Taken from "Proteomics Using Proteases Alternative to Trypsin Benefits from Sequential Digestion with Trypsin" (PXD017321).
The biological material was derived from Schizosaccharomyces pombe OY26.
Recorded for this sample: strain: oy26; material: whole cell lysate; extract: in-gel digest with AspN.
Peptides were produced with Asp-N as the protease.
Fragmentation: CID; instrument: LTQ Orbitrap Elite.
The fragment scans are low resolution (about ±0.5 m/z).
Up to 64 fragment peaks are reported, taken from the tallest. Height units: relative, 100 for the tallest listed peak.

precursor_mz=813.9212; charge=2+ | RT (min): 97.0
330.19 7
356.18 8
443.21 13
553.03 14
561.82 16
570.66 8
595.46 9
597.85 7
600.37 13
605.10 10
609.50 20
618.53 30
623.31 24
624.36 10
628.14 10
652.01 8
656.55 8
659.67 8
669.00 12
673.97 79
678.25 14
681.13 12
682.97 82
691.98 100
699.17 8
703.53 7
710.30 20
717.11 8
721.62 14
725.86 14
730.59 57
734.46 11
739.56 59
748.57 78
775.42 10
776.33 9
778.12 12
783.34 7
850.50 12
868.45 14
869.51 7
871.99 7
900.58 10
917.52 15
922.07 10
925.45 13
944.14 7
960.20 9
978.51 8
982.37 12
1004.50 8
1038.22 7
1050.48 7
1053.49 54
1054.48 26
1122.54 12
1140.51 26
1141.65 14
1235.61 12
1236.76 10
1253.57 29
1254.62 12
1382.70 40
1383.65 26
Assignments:
  917.52 y10
  1004.50 y11 +S
  623.31 b6
  710.30 b7 +S
  868.45 b9 +TG
  925.45 b10 +G
  982.37 b11 +G
  1053.49 b12 +A
  1140.51 b13 +S
  1253.57 b14 +L
  1382.70 b15 +E
  691.98 b15^2+
  748.57 b16^2+ +L
  356.18 y3-18
  850.50 b9-18
  1122.54 b13-18
  1235.61 b14-18
  682.97 b15-18^2+
  739.56 b16-18^2+
  783.34 a8
  624.36 b6 iso1
  869.51 b9 iso1
  1054.48 b12 iso1
  1141.65 b13 iso1
  1236.76 b14-18 iso1
  1254.62 b14 iso1
  1383.65 b15 iso1
Likeliest peptide: DALSHVSTGGGASLELL (very high, 99%)
Modified residues: none | Mass error: +1.1 ppm | Intensity explained: 59% | Protein match: Phosphoglycerate kinase (pgk1, O60101) | Precursor neutral mass: 1625.828 Da | Residues the ladder does not order: D1-V6, T8-G9